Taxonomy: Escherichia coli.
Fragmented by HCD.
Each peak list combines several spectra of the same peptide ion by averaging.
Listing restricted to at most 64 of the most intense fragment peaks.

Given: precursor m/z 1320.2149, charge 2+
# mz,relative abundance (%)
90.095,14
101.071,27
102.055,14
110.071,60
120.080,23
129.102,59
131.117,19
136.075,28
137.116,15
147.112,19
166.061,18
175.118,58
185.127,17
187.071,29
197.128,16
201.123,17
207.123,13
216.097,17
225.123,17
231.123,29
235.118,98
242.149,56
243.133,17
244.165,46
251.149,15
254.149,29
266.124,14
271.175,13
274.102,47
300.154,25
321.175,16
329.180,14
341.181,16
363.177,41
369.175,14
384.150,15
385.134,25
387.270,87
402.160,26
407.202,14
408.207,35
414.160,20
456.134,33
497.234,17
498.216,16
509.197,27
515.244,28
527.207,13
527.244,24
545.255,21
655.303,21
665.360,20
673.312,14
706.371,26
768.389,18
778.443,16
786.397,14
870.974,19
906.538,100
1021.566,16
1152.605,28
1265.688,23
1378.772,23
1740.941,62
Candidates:
1. IQSGELSAIPHQLIMDKIYDVLR, probability 0.99
PTMs: none | Formula: C118H195N31O35S | Monoisotopic mass: 2638.4153 Da | Backbone bonds with an ion: 14 of 22
Peak annotations: y1 at 175.118 | y3 at 387.270 | y5 at 665.360 | y6 at 778.443 | y7 at 906.538 | y8 at 1021.566 | y9 at 1152.605 | y10 at 1265.688 | y11 at 1378.772 | y14 at 1740.941 | y14 2+ at 870.974 | b2 at 242.149 | b3 at 329.180 | b5 at 515.244 | b8 at 786.397 | y2-NH3 at 271.175 | b2-NH3 at 225.123 | b4-NH3 at 369.175 | b5-H2O at 497.234 | b5-NH3 at 498.216 | b8-H2O at 768.389 | internal AI at 185.127 | internal GE at 187.071 | internal LS at 201.123 | internal PH-CO at 207.123 | internal QS at 216.097 | internal PH at 235.118 | internal EL at 243.133 | internal HQ at 266.124 | internal SGE at 274.102 | internal GEL at 300.154 | internal PHQ at 363.177 | internal QSGE at 402.160 | immonium Q at 101.071 | immonium E at 102.055 | immonium H at 110.071 | immonium Y at 136.075